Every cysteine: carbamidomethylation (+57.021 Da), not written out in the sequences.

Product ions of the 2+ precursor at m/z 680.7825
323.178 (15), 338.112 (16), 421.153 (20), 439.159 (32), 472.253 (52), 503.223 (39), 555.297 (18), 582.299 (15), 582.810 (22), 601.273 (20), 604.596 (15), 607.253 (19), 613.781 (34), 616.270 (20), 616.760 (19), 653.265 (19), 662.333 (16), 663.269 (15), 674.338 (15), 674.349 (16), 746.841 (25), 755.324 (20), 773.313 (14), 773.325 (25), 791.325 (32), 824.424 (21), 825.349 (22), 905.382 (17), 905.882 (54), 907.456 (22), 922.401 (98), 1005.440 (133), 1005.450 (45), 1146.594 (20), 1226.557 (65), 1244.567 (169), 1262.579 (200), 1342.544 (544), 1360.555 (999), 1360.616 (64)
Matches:
* EKT[Phospho]PATT[Phospho]PEAR [98%]
Mods: phosphorylation on T3 and phosphorylation on T7; Molecular formula: C50H87N15O25P2; Calculated mass: 1359.5473 Da; Precursor error: +2.3 ppm; Explained intensity: 51%; Cleavages seen: 6 of 10; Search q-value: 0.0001; Protein match: THO complex subunit 2 (THOC2, Q8NI27); Position in protein: 1283-1293; Taxon: Homo sapiens; Residues the ladder does not order: K2-T3, P8-R11
Fragment assignments: {"b3-H2O": 421.153, "b3": 439.159, "y4": 472.253, "y9-H3PO4++": 503.223, "y5-H3PO4": 555.297, "b5": 607.253, "y10++": 616.270, "y5": 653.265, "b7-H3PO4": 791.325, "y8-H3PO4": 824.424, "y7": 825.349, "y8-NH3": 905.382, "y8": 922.401, "y9-H3PO4": 1005.440, "precursor": 1360.555}

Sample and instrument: Biological source: Homo sapiens. Experimental condition: strain: HEK293T; material: cell lysate; extract: TiO2 phosphopeptide enrichment. The protease used was trypsin.